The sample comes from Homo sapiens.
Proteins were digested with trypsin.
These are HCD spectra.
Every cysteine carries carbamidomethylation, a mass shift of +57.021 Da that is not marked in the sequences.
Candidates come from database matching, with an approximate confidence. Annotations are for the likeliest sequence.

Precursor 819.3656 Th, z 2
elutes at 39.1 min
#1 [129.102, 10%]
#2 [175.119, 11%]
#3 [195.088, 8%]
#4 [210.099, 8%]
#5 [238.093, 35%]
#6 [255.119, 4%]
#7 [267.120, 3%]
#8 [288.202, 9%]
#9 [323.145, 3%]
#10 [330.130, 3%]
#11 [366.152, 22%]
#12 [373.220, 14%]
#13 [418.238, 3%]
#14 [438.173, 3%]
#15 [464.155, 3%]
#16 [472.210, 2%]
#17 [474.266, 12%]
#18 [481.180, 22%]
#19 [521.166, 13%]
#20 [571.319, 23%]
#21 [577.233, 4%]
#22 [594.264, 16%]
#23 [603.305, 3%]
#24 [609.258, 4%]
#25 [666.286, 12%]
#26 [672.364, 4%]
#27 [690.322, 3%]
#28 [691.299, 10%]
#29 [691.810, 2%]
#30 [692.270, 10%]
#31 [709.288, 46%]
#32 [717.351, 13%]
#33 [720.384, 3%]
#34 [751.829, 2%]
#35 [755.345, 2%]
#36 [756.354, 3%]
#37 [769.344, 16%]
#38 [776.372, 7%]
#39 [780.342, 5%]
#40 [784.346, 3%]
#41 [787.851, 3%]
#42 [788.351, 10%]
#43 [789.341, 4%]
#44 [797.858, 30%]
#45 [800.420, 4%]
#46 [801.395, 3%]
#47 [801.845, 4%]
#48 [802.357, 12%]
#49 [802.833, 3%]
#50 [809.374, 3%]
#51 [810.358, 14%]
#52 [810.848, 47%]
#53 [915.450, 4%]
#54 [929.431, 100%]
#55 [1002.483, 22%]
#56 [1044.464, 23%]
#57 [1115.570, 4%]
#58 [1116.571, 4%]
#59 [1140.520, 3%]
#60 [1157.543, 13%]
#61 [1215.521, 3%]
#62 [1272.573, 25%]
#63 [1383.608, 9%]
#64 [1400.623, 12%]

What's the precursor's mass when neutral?
Multiplying (m/z − 1.00728) by 2 gives a neutral mass of 1636.717 Da.

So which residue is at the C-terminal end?
Arginine, R.

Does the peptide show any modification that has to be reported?
Yes. Mods: carbamylation on the N-terminus.

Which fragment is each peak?
  175.119 y(1) +R
  288.202 y(2) +L
  474.266 y(4) +GE
  603.305 y(5) +E
  717.351 y(6) +N
  929.431 y(8) +PD
  1044.464 y(9) +D
  1157.543 y(10) +L
  1272.573 y(11) +D
  1400.623 y(12) +Q
  769.344 y(13)++ +H
  238.093 b(2) +(carb)-GH
  366.152 b(3) +Q
  481.180 b(4) +D
  594.264 b(5) +L
  709.288 b(6) +D
  1140.520 y(10)-NH3
  1383.608 y(12)-NH3
  691.810 y(12)-H2O++
  464.155 b(4)-NH3
  577.233 b(5)-NH3
  210.099 a(2)
  810.358 p-H2O++
  810.848 p-NH3++

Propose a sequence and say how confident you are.
1. (carb)-GHQDLDPDNEGELR	99%